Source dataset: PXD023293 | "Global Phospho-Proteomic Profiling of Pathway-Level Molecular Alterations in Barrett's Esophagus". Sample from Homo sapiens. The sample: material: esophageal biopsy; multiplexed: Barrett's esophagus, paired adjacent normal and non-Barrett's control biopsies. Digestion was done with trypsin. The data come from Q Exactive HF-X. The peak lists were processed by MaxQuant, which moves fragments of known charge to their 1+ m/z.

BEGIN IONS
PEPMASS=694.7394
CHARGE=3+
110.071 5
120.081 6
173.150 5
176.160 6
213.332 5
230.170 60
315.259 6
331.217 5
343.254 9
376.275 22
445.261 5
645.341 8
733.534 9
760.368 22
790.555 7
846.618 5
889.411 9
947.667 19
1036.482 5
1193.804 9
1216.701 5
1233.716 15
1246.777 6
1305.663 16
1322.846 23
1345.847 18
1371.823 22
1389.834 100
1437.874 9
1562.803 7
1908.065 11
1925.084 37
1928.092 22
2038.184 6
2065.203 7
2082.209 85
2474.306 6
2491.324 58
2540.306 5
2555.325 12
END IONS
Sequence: (tmt)-TNAEN(deam)EFVTIK(tmt)K(tmt)
Confidence: high, 99%
Alternatives: none
Mods: a TMT 6/10/11-plex tag on the N-terminus, deamidation on N5, a TMT 6/10/11-plex tag on K11 and a TMT 6/10/11-plex tag on K12; Elemental formula: C85[13C]12H159N18[15N]3O28; Theoretical neutral mass: 2081.1977 Da; Intensity explained: 43%; Protein match: Keratin, type II cytoskeletal 1 (KRT1, P04264); Residues: 278-289; Taxon: Homo sapiens; Order not fixed by the main ion series: A3-E4
Explained peaks: 120.081 [immonium F] | 230.170 [tag ion] | 331.217 [b1] | 376.275 [y1] | 445.261 [b2] | 645.341 [b4] | 733.534 [y2] | 760.368 [b5] | 846.618 [y3] | 889.411 [b6] | 947.667 [y4] | 1036.482 [b7] | 1193.804 [y6] | 1322.846 [y7] | 1437.874 [y8] | 2082.209 [precursor]